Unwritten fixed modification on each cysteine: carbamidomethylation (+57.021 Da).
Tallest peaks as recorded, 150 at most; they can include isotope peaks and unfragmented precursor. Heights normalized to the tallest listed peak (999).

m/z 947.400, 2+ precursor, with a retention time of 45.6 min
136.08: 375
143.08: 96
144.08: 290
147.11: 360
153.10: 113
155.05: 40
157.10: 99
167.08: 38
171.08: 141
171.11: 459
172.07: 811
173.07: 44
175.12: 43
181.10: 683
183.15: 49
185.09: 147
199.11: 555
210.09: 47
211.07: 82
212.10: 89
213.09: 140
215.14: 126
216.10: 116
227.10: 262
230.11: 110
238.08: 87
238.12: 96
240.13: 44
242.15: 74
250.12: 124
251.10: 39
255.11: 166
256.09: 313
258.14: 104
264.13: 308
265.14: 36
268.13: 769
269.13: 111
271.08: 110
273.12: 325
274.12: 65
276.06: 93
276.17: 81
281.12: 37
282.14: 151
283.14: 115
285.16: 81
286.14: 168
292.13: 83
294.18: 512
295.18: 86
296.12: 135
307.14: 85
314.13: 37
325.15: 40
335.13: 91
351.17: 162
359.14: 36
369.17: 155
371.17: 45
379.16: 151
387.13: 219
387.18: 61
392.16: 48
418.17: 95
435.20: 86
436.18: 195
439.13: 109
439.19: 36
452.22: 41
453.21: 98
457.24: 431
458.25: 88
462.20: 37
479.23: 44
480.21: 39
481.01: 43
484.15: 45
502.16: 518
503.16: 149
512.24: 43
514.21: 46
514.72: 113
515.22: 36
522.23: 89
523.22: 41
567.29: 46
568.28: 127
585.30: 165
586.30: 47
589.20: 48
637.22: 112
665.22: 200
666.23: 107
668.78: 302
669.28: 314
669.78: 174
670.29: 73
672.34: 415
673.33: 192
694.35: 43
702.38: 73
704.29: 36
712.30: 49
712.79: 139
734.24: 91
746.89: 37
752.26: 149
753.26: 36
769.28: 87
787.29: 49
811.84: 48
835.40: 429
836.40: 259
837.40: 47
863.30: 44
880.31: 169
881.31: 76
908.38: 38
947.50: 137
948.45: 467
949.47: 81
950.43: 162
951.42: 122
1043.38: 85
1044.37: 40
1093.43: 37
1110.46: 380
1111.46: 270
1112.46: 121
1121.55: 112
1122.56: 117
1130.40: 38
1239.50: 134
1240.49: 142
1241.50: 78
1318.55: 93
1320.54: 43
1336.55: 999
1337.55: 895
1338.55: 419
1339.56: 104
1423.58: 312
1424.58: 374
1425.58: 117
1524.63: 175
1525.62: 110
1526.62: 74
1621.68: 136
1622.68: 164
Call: (+43.01)-QTPTSPECDYSQYFK, 99%
Chemical formula: C82H116N20O30S
Monoisotopic mass: 1892.7887 Da
From protein: Keratin, type I cytoskeletal 15 (KRT15, P19012)
Residues: 144-158
Species: Homo sapiens
Residues whose order the peaks leave open: none
Peak assignments: 136.08 [immonium Y]; 144.08 [a1]; 147.11 [y1]; 157.10 [int SP-CO]; 167.08 [int SP-H2O]; 171.11 [int TP-CO]; 172.07 [b1]; 173.07 [b1 13C]; 181.10 [int TP-H2O]; 185.09 [int SP]; 199.11 [int TP]; 216.10 [int SQ]; 227.10 [int PE]; 251.10 [int YS]; 255.11 [b2-H2O]; 256.09 [b2-NH3]; 264.13 [int QY-CO]; 265.14 [int QY-CO 13C]; 268.13 [int PTS-H2O]; 269.13 [int PTS-H2O 13C]; 273.12 [b2]; 274.12 [b2 13C]; 276.06 [int CD]; 276.17 [y2-H2O]; 286.14 [int PTS]; 292.13 [int QY]; 294.18 [y2]; 295.18 [y2 13C]; 296.12 [int SPE-H2O]; 314.13 [int SPE]; 379.16 [int YSQ]; 387.13 [int PEC]; 387.18 [int TPTS]; 439.13 [int CDY]; 453.21 [b4-H2O]; 457.24 [y3]; 458.25 [y3 13C]; 502.16 [int PECD]; 503.16 [int PECD 13C]; 512.24 [int PTSPE]; 567.29 [y4-H2O]; 568.28 [y4-NH3]; 585.30 [y4]; 586.30 [y4 13C]; 665.22 [int PECDY]; 666.23 [int PECDY 13C]; 668.78 [y10++]; 669.28 [y10++ 13C]; 669.78 [y10++ 13C2]; 672.34 [y5]; 673.33 [y5 13C]; 712.30 [y11++]; 752.26 [int PECDYS]; 753.26 [int PECDYS 13C]; 835.40 [y6]; 836.40 [y6 13C]; 837.40 [y6 13C2]; 950.43 [y7]; 1093.43 [y8-NH3]; 1110.46 [y8]; 1111.46 [y8 13C]; 1112.46 [y8 13C2]; 1239.50 [y9]; 1318.55 [y10-H2O]; 1336.55 [y10]; 1337.55 [y10 13C]; 1338.55 [y10 13C2]; 1339.56 [y10 13C3]; 1423.58 [y11]; 1424.58 [y11 13C]; 1425.58 [y11 13C2]; 1524.63 [y12]; 1525.62 [y12 13C]; 1526.62 [y12 13C2]; 1621.68 [y13]; 1622.68 [y13 13C]

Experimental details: The sample material stems from Homo sapiens. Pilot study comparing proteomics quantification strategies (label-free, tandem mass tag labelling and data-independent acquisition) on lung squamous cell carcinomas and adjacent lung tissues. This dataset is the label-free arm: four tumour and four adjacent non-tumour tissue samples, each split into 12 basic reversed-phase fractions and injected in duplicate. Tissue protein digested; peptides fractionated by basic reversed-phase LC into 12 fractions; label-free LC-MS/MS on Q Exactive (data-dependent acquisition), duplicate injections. The sample: material: lung tissue; clinical group: lung squamous cell carcinoma tumor; method: label-free LC-MS/MS, Q Exactive, basic reversed-phase fractionation; fraction: bRPLC fraction 01. The proteins underwent trypsin digestion. How were the ions fragmented? By HCD.